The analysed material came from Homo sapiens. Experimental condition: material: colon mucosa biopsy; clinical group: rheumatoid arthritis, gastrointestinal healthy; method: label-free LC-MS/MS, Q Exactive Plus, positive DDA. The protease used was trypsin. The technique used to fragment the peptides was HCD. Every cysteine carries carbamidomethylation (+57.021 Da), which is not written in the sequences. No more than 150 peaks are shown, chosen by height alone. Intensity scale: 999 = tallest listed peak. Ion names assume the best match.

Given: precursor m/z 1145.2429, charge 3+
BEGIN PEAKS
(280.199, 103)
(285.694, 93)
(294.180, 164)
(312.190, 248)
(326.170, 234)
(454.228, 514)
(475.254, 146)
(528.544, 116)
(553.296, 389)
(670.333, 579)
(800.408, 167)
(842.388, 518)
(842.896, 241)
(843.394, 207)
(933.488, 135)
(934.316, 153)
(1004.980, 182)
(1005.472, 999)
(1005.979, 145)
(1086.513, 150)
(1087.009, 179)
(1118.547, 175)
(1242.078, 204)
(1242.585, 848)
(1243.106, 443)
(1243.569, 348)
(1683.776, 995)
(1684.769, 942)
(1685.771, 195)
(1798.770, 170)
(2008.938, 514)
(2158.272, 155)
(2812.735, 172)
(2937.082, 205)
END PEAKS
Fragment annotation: y14 (1683.776); y14 isotope (1684.769); y21++ isotope (1242.585); y5 (670.333); y7 (842.388); internal PDLQ (454.228); y17 (2008.938); internal PDLQV (553.296); internal PDL (326.170); y7 isotope (843.394); y21++ (1242.078); y14 2nd isotope (1685.771); y17++ (1004.980); y18++ isotope (1087.009); y9 (1118.547); y15 (1798.770); y18++ (1086.513); internal PLTY (475.254); b9-NH3 (933.488)
Peptide call: GLNPDLQVIPLTYPLDPTTEHIYGDNFFSR selected as M+1 (highly likely)
Modifications: none | Molecular formula: C158H234N38O48 | Theoretical neutral mass: 3431.7038 Da | Source protein: Ubiquitin-like modifier-activating enzyme 7 (UBA7, P41226) | Protein positions: 502-531 | Organism: Homo sapiens | Precursor neutral mass: 3432.707 Da (M+1 peak) | Order not shown by the fragments: G1-I9, P10-T12, P14-L15, P17-H21, I22-Y23, G24-D25, N26-R30